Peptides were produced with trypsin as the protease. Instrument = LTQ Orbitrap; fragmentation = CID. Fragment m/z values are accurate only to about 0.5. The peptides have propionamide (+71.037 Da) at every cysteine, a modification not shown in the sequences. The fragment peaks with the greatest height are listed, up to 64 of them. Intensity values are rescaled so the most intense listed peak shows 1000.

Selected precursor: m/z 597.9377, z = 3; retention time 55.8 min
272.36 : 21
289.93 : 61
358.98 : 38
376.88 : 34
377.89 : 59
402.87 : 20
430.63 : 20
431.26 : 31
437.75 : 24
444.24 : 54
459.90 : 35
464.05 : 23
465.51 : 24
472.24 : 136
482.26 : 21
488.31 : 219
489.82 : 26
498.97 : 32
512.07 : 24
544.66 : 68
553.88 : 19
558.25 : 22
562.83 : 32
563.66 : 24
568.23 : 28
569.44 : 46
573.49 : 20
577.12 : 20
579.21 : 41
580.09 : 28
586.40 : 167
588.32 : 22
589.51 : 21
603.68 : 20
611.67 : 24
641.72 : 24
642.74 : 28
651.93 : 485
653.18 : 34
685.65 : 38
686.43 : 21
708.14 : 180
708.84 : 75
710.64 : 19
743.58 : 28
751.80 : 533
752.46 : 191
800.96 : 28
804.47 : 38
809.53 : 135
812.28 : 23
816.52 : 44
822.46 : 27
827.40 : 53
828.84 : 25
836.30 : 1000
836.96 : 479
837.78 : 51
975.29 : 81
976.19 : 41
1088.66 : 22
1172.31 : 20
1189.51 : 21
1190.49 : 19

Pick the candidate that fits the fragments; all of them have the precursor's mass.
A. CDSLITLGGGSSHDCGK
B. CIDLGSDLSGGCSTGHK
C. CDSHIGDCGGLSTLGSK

Select A (CDSLITLGGGSSHDCGK).

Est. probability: 0.99
Peak labels: {"289.93": "b_2", "376.88": "b_3", "431.26": "y_8(2+)", "437.75": "b_8(2+)", "488.31": "y_10(2+)", "544.66": "y_11(2+)", "586.40": "y_12-H2O(2+)", "651.93": "y_13(2+)", "708.14": "y_14(2+) or b_14(2+)", "751.80": "y_15(2+)", "809.53": "y_16(2+)", "975.29": "y_10", "976.19": "y_10 13C", "1189.51": "y_12", "1190.49": "y_12 13C"}